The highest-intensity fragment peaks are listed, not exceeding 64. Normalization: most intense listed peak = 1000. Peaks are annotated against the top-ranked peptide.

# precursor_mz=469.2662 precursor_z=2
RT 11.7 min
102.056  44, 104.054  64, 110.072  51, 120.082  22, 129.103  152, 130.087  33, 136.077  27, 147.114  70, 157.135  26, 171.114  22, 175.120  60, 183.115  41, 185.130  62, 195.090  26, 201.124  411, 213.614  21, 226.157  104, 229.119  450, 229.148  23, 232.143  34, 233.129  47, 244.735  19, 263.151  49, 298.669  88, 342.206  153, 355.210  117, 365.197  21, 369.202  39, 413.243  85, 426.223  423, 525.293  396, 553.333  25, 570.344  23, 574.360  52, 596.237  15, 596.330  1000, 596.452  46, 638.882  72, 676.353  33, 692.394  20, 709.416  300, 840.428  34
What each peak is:
y1: 175.120
y2: 232.143
y3: 369.202
y4: 426.223
y4 2+: 213.614
y5: 525.293
y5 2+: 263.151
y6: 596.330
y6 2+: 298.669
y7: 709.416
y7 2+: 355.210
b2: 229.119
b3: 342.206
b4: 413.243
y7-NH3: 692.394
a2: 201.124
internal IA-CO: 157.135
internal AV: 171.114
internal IA: 185.130
internal GH: 195.090
internal AVGH: 365.197
immonium H: 110.072
Peptide: DLIAVGHGR
ID confidence: confident
PTMs: none
Formula: C40H68N14O12
Precursor mass error: +4.0 ppm
Matched intensity: 80%
Bonds covered: 7 of 8
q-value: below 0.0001
Source protein: Glycosyltransferase family 36 (DEACI_2088, A0A8S0WYD3)
Protein positions: 2058-2066
Measured neutral mass: 936.518 Da
Order not fixed by the main ion series: D1-L2

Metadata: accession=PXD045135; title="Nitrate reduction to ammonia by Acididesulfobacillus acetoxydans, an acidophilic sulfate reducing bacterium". The sample was sourced from Acididesulfobacillus acetoxydans. Proteolysis: trypsin. Precursors were fragmented using HCD; instrument: Orbitrap Exploris 480.